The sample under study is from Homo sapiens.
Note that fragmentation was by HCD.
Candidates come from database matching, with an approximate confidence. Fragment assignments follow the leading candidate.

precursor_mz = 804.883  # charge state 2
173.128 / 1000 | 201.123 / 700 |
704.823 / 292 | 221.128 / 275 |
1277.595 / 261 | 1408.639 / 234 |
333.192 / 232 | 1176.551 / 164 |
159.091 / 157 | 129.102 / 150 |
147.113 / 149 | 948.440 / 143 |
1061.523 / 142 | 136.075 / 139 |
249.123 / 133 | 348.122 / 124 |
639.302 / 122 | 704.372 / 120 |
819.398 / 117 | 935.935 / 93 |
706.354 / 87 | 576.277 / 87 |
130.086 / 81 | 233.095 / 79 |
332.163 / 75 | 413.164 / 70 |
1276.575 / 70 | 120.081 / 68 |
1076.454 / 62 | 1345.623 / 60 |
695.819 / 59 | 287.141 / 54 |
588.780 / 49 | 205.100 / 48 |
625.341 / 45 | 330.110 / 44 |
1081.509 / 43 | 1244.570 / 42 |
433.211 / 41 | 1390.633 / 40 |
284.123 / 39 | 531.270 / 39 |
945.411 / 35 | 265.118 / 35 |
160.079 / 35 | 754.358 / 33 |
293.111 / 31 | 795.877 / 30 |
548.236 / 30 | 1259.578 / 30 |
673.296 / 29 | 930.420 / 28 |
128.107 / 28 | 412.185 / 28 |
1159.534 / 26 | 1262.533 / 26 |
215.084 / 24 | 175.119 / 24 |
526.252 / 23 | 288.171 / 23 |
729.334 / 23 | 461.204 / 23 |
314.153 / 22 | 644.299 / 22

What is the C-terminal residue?
Lysine (K)

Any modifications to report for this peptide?
No reportable modification.

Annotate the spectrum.
147.113 y1+ +K; 333.192 y2+ +W; 576.277 y4+ +NE; 704.372 y5+ +K; 819.398 y6+ +D; 948.440 y7+ +E; 1061.523 y8+ +L; 531.270 y8++; 1176.551 y9+ +D; 588.780 y9++; 1277.595 y10+ +T; 639.302 y10++; 1408.639 y11+ +M; 704.823 y11++; 754.358 y12++ +V; 201.123 b2+ +TV; 332.163 b3+ +M; 433.211 b4+ +T; 548.236 b5+ +D; 1276.575 b11+; 129.102 y1-H2O+; 130.086 y1-NH3+; 1159.534 y9-NH3+; 1259.578 y10-H2O+; 1390.633 y11-H2O+; 695.819 y11-H2O++; 314.153 b3-H2O+; 173.128 a2+; 795.877 parent-H2O++; 205.100 int. MT-CO; 215.084 int. MT-H2O; 233.095 int. MT; 330.110 int. MTD-H2O; 348.122 int. MTD; 461.204 int. MTDL; 159.091 immonium W

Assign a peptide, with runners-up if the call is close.
TVMTDLEDKNEWK
Estimated confidence: near certain

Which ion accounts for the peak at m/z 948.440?
Ion y7+ is the peak at m/z 948.440: the last 7 residues (EDKNEWK), charge 1+.

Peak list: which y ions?
y1, y2, y4, y5, y6, y7, y8, y9, y10, y11 and y12.

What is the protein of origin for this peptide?
Vesicular integral-membrane protein VIP36 (LMAN2, Q12907), residues 225 to 237.

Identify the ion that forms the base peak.
m/z 173.128 is due to a2+, that is, the first 2 residues (TV), charge 1+, minus CO.